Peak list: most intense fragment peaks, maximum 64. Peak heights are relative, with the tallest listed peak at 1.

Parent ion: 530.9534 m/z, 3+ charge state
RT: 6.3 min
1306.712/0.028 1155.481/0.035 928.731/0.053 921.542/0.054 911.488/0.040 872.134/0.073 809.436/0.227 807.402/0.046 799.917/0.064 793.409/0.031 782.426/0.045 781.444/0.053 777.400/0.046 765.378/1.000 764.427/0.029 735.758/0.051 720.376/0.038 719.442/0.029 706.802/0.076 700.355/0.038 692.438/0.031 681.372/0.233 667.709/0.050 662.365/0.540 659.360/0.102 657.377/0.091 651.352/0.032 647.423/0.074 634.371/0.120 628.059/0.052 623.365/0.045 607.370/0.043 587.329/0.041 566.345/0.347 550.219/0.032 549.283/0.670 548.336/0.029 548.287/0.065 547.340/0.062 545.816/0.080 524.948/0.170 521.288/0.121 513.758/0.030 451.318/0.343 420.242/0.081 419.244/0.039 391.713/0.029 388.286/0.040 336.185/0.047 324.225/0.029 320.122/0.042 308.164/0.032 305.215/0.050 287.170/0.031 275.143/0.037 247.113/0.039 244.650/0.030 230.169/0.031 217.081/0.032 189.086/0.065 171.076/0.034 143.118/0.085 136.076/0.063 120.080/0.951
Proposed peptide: [+304.2071]-DELFTDDK[+304.2071] - 99%
Modified residues: a TMTpro tag on the N-terminus and a TMTpro tag on K8; Molecular formula: C58[13C]14H113N11[15N]4O24; Precursor error: -3.2 ppm; Explained intensity: 57%; Cleavages seen: 7 of 7; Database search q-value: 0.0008; Precursor neutral mass: 1589.838 Da; Residues the ladder does not order: none
What each peak is:
451.32	y1
566.35	y2
681.37	y3
782.43	y4
391.71	y4++
420.24	b1
549.28	b2
662.37	b3
809.44	b4
548.34	y2-H2O
521.29	a2
634.37	a3
781.44	a4
524.95	prec-H2O+++
189.09	internal TD-CO
217.08	internal TD
120.08	imm(F)
305.22	cleaved tag

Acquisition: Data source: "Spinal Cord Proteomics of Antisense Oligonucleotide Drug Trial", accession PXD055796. The sample was obtained from Homo sapiens. Conditions of this sample: run type: fraction series; material: spinal cord tissue; extract: high-pH reversed-phase peptide fraction; fraction: 49. Protein digestion was performed with trypsin. Instrument used: Orbitrap Astral. Fragmentation used: HCD.